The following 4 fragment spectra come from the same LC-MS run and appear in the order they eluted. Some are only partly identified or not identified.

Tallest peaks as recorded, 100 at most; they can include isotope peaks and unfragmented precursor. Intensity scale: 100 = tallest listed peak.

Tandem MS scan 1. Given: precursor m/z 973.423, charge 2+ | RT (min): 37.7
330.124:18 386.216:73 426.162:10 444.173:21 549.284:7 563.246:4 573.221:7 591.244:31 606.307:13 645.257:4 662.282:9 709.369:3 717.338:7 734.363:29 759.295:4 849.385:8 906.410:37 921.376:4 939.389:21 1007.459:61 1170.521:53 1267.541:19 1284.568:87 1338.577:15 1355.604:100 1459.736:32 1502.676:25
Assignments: 386.22 = y(4); 549.28 = y(5) +Y; 606.31 = y(6) +G; 734.36 = y(7) +Q; 849.39 = y(8) +D; 906.41 = y(9) +G; 1007.46 = y(10) +T; 1170.52 = y(11) +Y; 1284.57 = y(12) +N; 1355.60 = y(13) +A; 1502.68 = y(14) +F; 444.17 = b(4); 591.24 = b(5) +F; 662.28 = b(6) +A; 939.39 = b(8) +NY; 717.34 = y(7)-NH3; 1267.54 = y(12)-NH3; 1338.58 = y(13)-NH3; 426.16 = b(4)-H2O; 645.26 = b(6)-NH3; 759.30 = b(7)-NH3; 921.38 = b(8)-H2O; 563.25 = a(5)
Call: [+27.9949]-TAENFANYTGDQGYPGGR
Probability correct: 50%
Alternative assignments: T[+27.9949]AENFANYTGDQGYPGGR - 35%

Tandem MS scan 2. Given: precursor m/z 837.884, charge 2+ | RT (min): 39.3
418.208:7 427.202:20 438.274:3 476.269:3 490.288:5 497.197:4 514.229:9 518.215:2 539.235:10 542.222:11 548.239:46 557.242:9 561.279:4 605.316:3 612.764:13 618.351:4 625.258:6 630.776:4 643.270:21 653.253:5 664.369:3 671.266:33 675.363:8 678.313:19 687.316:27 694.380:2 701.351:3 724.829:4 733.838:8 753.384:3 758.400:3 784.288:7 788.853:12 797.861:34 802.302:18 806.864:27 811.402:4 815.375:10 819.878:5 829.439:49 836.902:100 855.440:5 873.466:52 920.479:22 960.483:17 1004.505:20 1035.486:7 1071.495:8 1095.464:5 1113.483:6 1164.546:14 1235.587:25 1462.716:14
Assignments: 490.29 = y(4); 675.36 = y(7) +GGA; 873.47 = y(9) +PT; 1004.51 = y(10) +M; 542.22 = b(4); 671.27 = b(5) +E; 802.30 = b(6) +M; 758.40 = y(8)-H2O; 653.25 = b(5)-H2O; 784.29 = b(6)-H2O; 514.23 = a(4); 643.27 = a(5)
Call: EQIFEMPTGGAAIMR with an aluminium ion in place of three protons (+23.958 Da) (unlocalised)
Probability correct: 40%

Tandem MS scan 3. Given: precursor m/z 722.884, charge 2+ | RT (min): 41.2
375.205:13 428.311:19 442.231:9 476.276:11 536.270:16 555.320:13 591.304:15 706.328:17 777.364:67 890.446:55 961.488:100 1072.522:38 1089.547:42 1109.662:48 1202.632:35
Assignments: 476.28 = y(4); 591.30 = y(5) +D; 706.33 = y(6) +D; 777.36 = y(7) +A; 890.45 = y(8) +I; 961.49 = y(9) +A; 1089.55 = y(10) +Q; 1202.63 = y(11) +I; 555.32 = b(5); 1072.52 = y(10)-NH3; 536.27 = y(10)-H2O++; 442.23 = int(EIQA)
Call: LEIQAIADDITS[+27.9949]K
Probability correct: 60%
Alternative assignments: LEIQAIADDIT[+27.9949]SK - 30%

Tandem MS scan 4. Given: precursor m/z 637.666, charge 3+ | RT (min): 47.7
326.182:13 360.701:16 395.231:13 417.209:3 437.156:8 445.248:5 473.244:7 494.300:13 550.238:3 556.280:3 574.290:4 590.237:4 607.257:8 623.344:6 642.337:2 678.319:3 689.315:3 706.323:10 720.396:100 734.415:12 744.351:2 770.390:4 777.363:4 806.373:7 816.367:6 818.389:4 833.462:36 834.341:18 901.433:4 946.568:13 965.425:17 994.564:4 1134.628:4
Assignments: 395.23 = y(3) +FTK; 494.30 = y(4) +V; 623.34 = y(5) +E; 720.40 = y(6) +P; 360.70 = y(6)++; 946.57 = y(8) +LL; 1134.63 = y(10) +GM; 437.16 = b(3) +W[+31.9898]AM[+15.9949]; 550.24 = b(4) +L; 607.26 = b(5) +G; 706.32 = b(6) +V; 777.36 = b(7) +A; 965.43 = b(9) +GM; 770.39 = b(8)-CH4SO; 816.37 = b(8)-H2O; 901.43 = b(9)-CH4SO; 473.24 = int(PEVF); 574.29 = int(PEVFT)
Call: W[+31.9898]AM[+15.9949]LGVAGMLLPEVFTK
Probability correct: 85%
Formula: C88H139N19O24S2; Share of listed intensity explained: 67%

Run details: The sample originates from Arabidopsis thaliana. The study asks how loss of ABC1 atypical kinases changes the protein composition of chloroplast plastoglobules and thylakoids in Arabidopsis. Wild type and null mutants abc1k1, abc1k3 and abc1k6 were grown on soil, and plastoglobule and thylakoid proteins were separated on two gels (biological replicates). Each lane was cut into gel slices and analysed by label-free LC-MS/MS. Sample details: strain: Col-0; time: 2.5 weeks growth; medium: soil, 16 hour photoperiod. The peptides come from proteins digested with trypsin. Run on Q Exactive.